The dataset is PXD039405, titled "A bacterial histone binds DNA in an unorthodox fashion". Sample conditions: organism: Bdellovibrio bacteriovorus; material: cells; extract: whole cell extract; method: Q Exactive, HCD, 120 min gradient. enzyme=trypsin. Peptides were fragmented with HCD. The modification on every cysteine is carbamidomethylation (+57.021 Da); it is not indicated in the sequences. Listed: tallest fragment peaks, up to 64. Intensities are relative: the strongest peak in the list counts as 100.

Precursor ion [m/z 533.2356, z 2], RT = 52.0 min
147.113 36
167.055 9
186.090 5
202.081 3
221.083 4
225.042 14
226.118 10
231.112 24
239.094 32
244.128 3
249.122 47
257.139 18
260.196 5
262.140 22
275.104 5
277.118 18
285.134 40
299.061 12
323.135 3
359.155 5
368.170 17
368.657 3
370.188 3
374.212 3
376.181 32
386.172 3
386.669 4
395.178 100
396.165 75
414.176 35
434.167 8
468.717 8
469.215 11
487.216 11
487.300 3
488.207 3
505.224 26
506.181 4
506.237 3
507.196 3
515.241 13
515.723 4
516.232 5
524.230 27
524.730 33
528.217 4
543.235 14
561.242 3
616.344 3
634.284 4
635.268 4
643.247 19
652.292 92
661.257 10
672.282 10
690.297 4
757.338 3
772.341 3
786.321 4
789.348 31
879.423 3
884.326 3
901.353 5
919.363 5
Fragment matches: 147.113 = y1, 262.140 = y2, 376.181 = y3, 505.224 = y4, 652.292 = y5, 789.348 = y6, 395.178 = y6++, 468.717 = y7++, 277.118 = b2, 414.176 = b3, 561.242 = b4, 919.363 = b7, 244.128 = y2-H2O, 359.155 = y3-NH3, 487.216 = y4-H2O, 634.284 = y5-H2O, 635.268 = y5-NH3, 386.172 = y6-H2O++, 386.669 = y6-NH3++, 396.165 = b3-H2O, 543.235 = b4-H2O, 672.282 = b5-H2O, 786.321 = b6-H2O, 901.353 = b7-H2O, 249.122 = a2, 524.230 = precursor-H2O++, 257.139 = FH-CO internal, 285.134 = FH internal, 528.217 = HFEN internal, 524.730 = precursor-H2O++ iso1
Peptide matches:
* EFHFENDK 99%
Modifications: none | Formula: C48H64N12O16 | Intensity explained: 74% | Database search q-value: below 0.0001 | Measured neutral mass: 1064.457 Da | Order taken from the database: none